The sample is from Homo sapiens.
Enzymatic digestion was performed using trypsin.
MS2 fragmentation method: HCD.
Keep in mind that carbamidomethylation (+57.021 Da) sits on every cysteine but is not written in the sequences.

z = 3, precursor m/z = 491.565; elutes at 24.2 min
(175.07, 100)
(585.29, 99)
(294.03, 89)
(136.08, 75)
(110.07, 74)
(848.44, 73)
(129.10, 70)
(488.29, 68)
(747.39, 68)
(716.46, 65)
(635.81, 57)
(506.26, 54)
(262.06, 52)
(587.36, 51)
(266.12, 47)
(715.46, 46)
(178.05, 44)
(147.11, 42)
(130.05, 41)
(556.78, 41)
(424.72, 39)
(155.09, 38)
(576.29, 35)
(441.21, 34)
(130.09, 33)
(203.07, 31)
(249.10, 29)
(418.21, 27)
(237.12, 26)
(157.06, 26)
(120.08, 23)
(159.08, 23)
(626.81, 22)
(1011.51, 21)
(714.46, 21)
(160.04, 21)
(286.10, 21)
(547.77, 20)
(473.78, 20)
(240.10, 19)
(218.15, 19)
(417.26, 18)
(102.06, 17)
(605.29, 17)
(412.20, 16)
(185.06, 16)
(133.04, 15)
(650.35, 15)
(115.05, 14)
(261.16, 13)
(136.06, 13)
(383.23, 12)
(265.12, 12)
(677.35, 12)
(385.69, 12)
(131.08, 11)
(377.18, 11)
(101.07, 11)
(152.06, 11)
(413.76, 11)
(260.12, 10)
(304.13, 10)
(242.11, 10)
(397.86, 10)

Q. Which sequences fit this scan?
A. DSTGTYTCVARNK (very high, 99%)

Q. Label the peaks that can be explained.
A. y(1) at 147.11, y(2) at 261.16, y(2)(2+) at 131.08, y(3) at 417.26, y(4) at 488.29, y(5) at 587.36, y(6) at 747.39, y(7) at 848.44, y(7)(2+) at 424.72, y(8) at 1011.51, y(8)(2+) at 506.26, y(9)(2+) at 556.78, y(10)(2+) at 585.29, y(11)(2+) at 635.81, b(2) at 203.07, y(1)-H2O at 129.10, y(1)-NH3 at 130.09, y(9)-H2O(2+) at 547.77, y(10)-H2O(2+) at 576.29, y(11)-H2O(2+) at 626.81, b(2)-H2O at 185.06, b(3)-H2O at 286.10, a(2) at 175.07, internal TG at 159.08, internal TY-CO at 237.12, internal TGT-H2O at 242.11, internal TGT at 260.12, internal TY at 265.12, imm C(cam) at 133.04, imm Y at 136.08

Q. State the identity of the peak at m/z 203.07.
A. Assignment for m/z 203.07: b(2), i.e. the first 2 residues (DS), charge 1+.

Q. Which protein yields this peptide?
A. Neuronal cell adhesion molecule (NRCAM, Q92823), residues 518 to 530.